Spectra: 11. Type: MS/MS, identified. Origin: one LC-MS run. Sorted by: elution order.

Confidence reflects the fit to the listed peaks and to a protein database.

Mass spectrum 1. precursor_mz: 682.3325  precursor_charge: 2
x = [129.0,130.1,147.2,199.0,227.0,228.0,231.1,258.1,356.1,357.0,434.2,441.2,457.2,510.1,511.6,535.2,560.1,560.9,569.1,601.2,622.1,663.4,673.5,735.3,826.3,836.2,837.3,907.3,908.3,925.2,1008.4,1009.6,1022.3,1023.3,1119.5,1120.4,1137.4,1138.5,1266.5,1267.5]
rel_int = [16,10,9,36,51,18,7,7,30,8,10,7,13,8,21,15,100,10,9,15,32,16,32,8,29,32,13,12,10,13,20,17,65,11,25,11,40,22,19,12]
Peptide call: PEETATLSTGTEK
Probability correct: 0.99
Mods: none
Mass error: -0.7 ppm
Share of listed intensity explained: 59%
Marked peaks: {"y(1)-H2O": 129.0, "y(1)": 147.2, "a(2)": 199.0, "b(2)": 227.0, "y(2)-H2O": 258.1, "b(3)": 356.1, "b(3) 13C": 357.0, "y(4)": 434.2, "b(4)": 457.2, "b(5)-H2O": 510.1, "y(5)": 535.2, "y(11)++": 569.1, "a(6)": 601.2, "y(6)": 622.1, "prec-H2O++": 673.5, "y(7)": 735.3, "y(8)": 836.2, "y(8) 13C": 837.3, "y(9)": 907.3, "y(10)": 1008.4, "y(11)-H2O": 1119.5, "y(11)": 1137.4, "y(11) 13C": 1138.5, "y(12)": 1266.5, "y(12) 13C": 1267.5}

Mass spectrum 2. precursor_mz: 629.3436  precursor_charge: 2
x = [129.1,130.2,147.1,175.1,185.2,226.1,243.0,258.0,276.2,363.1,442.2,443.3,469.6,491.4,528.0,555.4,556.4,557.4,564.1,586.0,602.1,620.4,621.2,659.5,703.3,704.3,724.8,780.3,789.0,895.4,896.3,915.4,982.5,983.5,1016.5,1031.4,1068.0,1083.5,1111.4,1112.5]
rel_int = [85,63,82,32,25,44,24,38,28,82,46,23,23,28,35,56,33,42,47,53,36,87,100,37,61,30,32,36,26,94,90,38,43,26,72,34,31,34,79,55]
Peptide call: VSVRIPQDSEK
Probability correct: 0.99
Mods: none
Mass error: +0.1 ppm
Share of listed intensity explained: 48%
Marked peaks: {"y(1)-H2O": 129.1, "y(1)": 147.1, "a(3)": 258.0, "y(2)": 276.2, "y(3)": 363.1, "b(4)": 442.2, "b(5)": 555.4, "prec-H2O++": 620.4, "y(6)": 703.3, "y(6) 13C": 704.3, "b(7)": 780.3, "b(8)": 895.4, "b(9)": 982.5, "b(9) 13C": 983.5, "b(10)": 1111.4, "b(10) 13C": 1112.5}

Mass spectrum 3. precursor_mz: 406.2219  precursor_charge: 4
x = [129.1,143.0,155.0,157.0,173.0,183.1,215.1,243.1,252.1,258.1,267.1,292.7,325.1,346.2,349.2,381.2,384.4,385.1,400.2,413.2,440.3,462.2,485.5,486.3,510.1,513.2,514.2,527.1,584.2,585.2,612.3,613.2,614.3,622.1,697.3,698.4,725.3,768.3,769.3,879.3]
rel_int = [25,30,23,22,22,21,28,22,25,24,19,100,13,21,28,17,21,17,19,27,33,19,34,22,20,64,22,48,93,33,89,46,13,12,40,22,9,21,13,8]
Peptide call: AIRDGVIEAGINHEK
Probability correct: 0.99
Mods: none
Mass error: +0.1 ppm
Share of listed intensity explained: 54%
Marked peaks: {"y(1)-H2O": 129.1, "a(2)": 157.0, "y(2)-H2O": 258.1, "y(6)++": 349.2, "y(7)++": 385.1, "y(3)": 413.2, "y(8)-H2O++": 440.3, "b(5)": 513.2, "b(5) 13C": 514.2, "y(4)": 527.1, "y(11)++": 584.2, "b(6)": 612.3, "b(6) 13C": 613.2, "y(6)": 697.3, "y(6) 13C": 698.4, "b(7)": 725.3, "y(7)": 768.3, "y(7) 13C": 769.3}

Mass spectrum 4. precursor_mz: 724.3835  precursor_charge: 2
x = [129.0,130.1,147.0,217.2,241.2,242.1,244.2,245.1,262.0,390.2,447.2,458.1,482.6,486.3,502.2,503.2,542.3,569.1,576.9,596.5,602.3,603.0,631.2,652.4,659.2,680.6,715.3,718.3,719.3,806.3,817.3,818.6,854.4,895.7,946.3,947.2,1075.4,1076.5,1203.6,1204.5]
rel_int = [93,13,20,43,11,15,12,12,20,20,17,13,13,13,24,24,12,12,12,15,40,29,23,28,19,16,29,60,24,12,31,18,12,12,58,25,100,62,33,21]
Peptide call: MLKEEVSQIQSR
Probability correct: 0.99
Mods: none
Mass error: +1.6 ppm
Share of listed intensity explained: 64%
Marked peaks: {"a(2)": 217.2, "b(2)": 245.1, "y(2)": 262.0, "y(3)": 390.2, "y(4)-NH3": 486.3, "b(4)": 502.2, "y(4)": 503.2, "y(10)++": 602.3, "b(5) or y(5)": 631.2, "y(11)++": 659.2, "prec-H2O++": 715.3, "y(6)": 718.3, "y(6) 13C": 719.3, "y(7)": 817.3, "y(8)": 946.3, "y(8) 13C": 947.2, "y(9)": 1075.4, "y(9) 13C": 1076.5, "y(10)": 1203.6, "y(10) 13C": 1204.5}

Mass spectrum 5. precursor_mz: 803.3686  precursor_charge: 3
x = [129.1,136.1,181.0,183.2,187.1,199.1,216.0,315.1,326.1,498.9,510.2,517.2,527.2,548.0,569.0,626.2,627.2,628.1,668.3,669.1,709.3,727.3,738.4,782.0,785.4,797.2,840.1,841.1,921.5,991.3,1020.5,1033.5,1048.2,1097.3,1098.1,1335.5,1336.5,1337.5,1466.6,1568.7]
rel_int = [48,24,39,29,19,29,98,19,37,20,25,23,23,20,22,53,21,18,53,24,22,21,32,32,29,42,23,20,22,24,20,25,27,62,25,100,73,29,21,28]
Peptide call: SQPLDSNVTMPSTEDEESWKK
Probability correct: 0.90
Mods: none
Mass error: -0.4 ppm
Share of listed intensity explained: 42%
Marked peaks: {"y(1)-H2O": 129.1, "b(2)-NH3": 199.1, "b(2)": 216.0, "y(11)++": 668.3, "y(7)": 921.5, "y(8)-NH3": 1033.5, "y(18)++": 1048.2, "y(19)++": 1097.3, "y(11)": 1335.5, "y(11) 13C": 1336.5, "y(12)": 1466.6}

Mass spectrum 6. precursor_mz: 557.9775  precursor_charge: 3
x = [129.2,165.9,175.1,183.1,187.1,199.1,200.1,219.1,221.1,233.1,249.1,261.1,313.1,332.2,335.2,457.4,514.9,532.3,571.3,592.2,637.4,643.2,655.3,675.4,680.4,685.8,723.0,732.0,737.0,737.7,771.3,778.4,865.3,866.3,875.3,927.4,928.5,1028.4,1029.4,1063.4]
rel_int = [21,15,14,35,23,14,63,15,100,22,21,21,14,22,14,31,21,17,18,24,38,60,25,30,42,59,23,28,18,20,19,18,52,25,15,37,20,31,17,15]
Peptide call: AQLFALTGVQPDRQK
Probability correct: 0.99
Mods: none
Mass error: +0.2 ppm
Share of listed intensity explained: 34%
Marked peaks: {"b(2)-NH3": 183.1, "b(2)": 200.1, "b(3)": 313.1, "y(9)++": 514.9, "y(10)++": 571.3, "y(5)": 643.2, "y(12)++": 680.4, "y(13)++": 737.0, "y(6)": 771.3, "y(8)": 927.4, "y(8) 13C": 928.5, "y(9)": 1028.4}

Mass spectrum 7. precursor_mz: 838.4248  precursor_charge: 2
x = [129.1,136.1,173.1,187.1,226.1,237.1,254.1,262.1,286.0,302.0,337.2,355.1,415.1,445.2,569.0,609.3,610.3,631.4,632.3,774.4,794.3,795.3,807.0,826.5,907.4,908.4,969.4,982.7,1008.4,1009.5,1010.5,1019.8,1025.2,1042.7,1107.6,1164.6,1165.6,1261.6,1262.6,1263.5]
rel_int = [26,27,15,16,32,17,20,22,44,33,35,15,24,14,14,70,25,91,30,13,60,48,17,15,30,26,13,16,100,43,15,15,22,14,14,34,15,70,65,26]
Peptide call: (ac)-AGDEPGVTLGQPHLSR
Probability correct: 0.99
Mods: acetylation on the N-terminus
Mass error: +1.5 ppm
Share of listed intensity explained: 59%
Marked peaks: {"y(2)": 262.1, "b(3)": 286.0, "b(4)": 415.1, "y(8)-H2O++": 445.2, "b(6)": 569.0, "y(5)": 609.3, "y(5) 13C": 610.3, "y(12)++": 631.4, "y(7)": 794.3, "y(8)": 907.4, "y(9)": 1008.4, "y(9) 13C": 1009.5, "y(10)": 1107.6, "y(11)": 1164.6, "y(11) 13C": 1165.6, "y(12)": 1261.6, "y(12) 13C": 1262.6}

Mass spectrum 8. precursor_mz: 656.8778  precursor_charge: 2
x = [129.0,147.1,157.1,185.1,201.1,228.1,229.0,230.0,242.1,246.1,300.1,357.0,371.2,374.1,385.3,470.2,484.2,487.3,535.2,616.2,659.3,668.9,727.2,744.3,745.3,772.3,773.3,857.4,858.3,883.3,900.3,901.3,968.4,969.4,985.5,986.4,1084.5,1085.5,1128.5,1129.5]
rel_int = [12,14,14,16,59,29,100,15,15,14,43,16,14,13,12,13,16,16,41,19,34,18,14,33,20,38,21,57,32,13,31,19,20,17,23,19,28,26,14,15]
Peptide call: VEVQLQELQVK
Probability correct: 0.99
Mods: none
Mass error: +0.9 ppm
Share of listed intensity explained: 60%
Taxon: Xenopus laevis
Marked peaks: {"y(1)-H2O": 129.0, "y(1)": 147.1, "a(2)": 201.1, "y(2)-H2O": 228.1, "b(2)": 229.0, "y(2)": 246.1, "a(3)": 300.1, "y(3)-NH3": 357.0, "y(3)": 374.1, "y(4)-NH3": 470.2, "y(8)-H2O++": 484.2, "y(4)": 487.3, "y(5)": 616.2, "y(6)-NH3": 727.2, "y(6)": 744.3, "y(6) 13C": 745.3, "y(7)": 857.4, "y(7) 13C": 858.3, "y(8)-NH3": 968.4, "y(8)": 985.5, "y(9)": 1084.5}

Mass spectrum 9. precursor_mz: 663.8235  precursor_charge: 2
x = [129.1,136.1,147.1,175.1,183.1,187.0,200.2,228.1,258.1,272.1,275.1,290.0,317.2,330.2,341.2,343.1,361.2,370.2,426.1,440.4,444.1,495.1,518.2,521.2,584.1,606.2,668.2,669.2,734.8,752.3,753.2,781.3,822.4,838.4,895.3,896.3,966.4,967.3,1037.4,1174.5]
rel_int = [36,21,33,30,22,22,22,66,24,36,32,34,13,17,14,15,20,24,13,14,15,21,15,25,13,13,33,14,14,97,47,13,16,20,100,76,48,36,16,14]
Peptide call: SSDAAGGLFGFAAR
Probability correct: 0.99
Mods: none
Mass error: -3.0 ppm
Share of listed intensity explained: 49%
Marked peaks: {"a(2)": 147.1, "y(1) or b(2)": 175.1, "y(2)-H2O": 228.1, "b(3)-H2O": 272.1, "b(3)": 290.0, "y(3)": 317.2, "b(4)-H2O": 343.1, "b(4)": 361.2, "a(7)": 518.2, "y(5)": 521.2, "y(6)": 668.2, "y(6) 13C": 669.2, "y(7)": 781.3, "y(8)": 838.4, "y(9)": 895.3, "y(10)": 966.4, "y(10) 13C": 967.3, "y(11)": 1037.4}

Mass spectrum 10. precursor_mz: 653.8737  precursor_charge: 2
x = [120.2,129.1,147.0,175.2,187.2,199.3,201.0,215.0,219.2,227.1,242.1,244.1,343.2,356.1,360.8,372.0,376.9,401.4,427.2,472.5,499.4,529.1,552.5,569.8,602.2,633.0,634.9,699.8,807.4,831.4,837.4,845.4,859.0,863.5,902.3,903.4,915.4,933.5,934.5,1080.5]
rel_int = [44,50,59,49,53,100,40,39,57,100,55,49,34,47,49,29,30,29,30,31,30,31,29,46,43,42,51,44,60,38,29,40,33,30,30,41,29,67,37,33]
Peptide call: LLFAFAEATVPK
Probability correct: 0.99
Mods: none
Mass error: -0.3 ppm
Share of listed intensity explained: 40%
Marked peaks: {"Imm-F": 120.2, "y(1)-H2O": 129.1, "y(1)": 147.0, "a(2)": 199.3, "b(2)": 227.1, "y(2)": 244.1, "y(3)": 343.2, "b(3)-H2O": 356.1, "b(4)-H2O or y(4)-NH3": 427.2, "b(8)": 863.5, "y(9)-H2O": 915.4, "y(9)": 933.5, "y(9) 13C": 934.5, "y(10)": 1080.5}

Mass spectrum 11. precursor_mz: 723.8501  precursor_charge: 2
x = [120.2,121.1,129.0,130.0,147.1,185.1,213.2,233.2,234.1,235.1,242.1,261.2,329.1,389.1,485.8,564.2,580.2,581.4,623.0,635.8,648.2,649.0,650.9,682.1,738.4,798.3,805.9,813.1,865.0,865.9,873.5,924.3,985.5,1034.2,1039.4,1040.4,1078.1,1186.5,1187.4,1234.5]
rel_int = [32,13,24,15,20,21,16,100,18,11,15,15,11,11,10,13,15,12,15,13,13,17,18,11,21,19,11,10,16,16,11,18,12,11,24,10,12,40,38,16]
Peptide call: FIFDWDYALEK
Probability correct: 0.99
Mods: none
Mass error: -0.7 ppm
Share of listed intensity explained: 38%
Marked peaks: {"y(1)-H2O": 129.0, "y(1)": 147.1, "a(2)": 233.2, "b(2)": 261.2, "y(3)": 389.1, "y(6)": 738.4, "y(7)": 924.3, "y(8)": 1039.4, "y(8) 13C": 1040.4, "y(9)": 1186.5}

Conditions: In terms of species, the sample is from Xenopus laevis. Conditions of this sample: material: egg extract; extract: biotinylated H3.3 N-terminal tail peptide pull-down, streptavidin beads. Enzyme used for proteolysis: trypsin. The peptide ions were fragmented by HCD; the mass spectrometer was Orbitrap Fusion. Expect fragment mass errors of up to 0.5 m/z.